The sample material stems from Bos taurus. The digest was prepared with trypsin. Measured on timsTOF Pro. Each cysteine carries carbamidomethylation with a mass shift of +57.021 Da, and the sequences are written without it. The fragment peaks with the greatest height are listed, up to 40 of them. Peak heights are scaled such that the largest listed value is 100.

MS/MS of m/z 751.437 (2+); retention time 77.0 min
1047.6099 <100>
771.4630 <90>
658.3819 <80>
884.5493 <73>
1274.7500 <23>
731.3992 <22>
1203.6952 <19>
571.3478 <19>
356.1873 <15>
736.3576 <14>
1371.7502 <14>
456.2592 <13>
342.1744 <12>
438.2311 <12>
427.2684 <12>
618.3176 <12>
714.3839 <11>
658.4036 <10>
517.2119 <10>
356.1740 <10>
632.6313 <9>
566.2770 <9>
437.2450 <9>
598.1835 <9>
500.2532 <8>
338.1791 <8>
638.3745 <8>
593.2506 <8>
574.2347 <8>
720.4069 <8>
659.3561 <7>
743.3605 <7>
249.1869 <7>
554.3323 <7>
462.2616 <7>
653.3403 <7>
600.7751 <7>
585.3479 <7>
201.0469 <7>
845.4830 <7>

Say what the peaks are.
571.3478 -> y5 | 658.3819 -> y6 | 771.4630 -> y7 | 884.5493 -> y8 | 1047.6099 -> y9 | 1203.6952 -> y11 | 356.1873 -> b4 | 618.3176 -> b6 | 731.3992 -> b7 | 1371.7502 -> y13-NH3 | 338.1791 -> b4-H2O | 437.2450 -> b5-H2O | 438.2311 -> b5-NH3 | 714.3839 -> b7-NH3 | 342.1744 -> int NAGV

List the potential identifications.
INAGVYILSPSVLR - 99%

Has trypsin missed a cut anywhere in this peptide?
No missed cleavages.

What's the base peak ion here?
It is y9 at m/z 1047.6099: the last 9 residues (YILSPSVLR), charge 1+.

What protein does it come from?
Mannose-1-phosphate guanylyltransferase catalytic subunit beta (GMPPB, Q2YDJ9), residues 171 to 184.

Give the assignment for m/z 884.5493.
m/z 884.5493 represents y8, namely the last 8 residues (ILSPSVLR), charge 1+.